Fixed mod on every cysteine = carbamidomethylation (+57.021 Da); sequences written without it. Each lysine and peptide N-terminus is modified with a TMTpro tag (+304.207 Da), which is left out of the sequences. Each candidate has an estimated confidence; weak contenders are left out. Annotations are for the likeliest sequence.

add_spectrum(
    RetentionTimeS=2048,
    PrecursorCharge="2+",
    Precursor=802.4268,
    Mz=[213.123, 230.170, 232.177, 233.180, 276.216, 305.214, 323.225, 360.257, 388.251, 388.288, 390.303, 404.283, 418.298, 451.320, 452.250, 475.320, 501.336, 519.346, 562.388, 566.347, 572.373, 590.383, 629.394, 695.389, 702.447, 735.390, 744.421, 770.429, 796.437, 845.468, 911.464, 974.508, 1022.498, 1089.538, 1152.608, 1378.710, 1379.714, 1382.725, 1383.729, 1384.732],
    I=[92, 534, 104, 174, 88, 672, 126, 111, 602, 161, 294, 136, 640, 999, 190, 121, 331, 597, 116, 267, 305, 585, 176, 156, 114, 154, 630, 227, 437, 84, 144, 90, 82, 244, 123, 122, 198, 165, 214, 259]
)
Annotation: 451.320 y1, 305.214 tag ion, 744.421 b4-64, 796.437 y4, 501.336 b2-64, 566.347 y2, 1089.538 b7-64, 770.429 precursor-64^2+, 452.250 b1, 629.394 b3-64, 695.389 y3, 911.464 y5, 1152.608 y7, 974.508 b6-64, 845.468 b5-64, 1022.498 y6-17
Peptide matches:
1. M[Oxidation]LQDTEDK, 0.99
Modified residues: oxidation on M1 | Elemental formula: C55[13C]14H116N12[15N]4O24S | Error: -1.9 ppm | Explained intensity: 45% | Cleavages seen: 6 of 7 | Order taken from the database: L2-Q3

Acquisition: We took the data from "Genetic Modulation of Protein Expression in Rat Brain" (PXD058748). The sample under study is from Rattus norvegicus. The sample: material: whole brain. Proteins were proteolysed with trypsin. The instrument in this experiment was Orbitrap Fusion; ions were fragmented by HCD.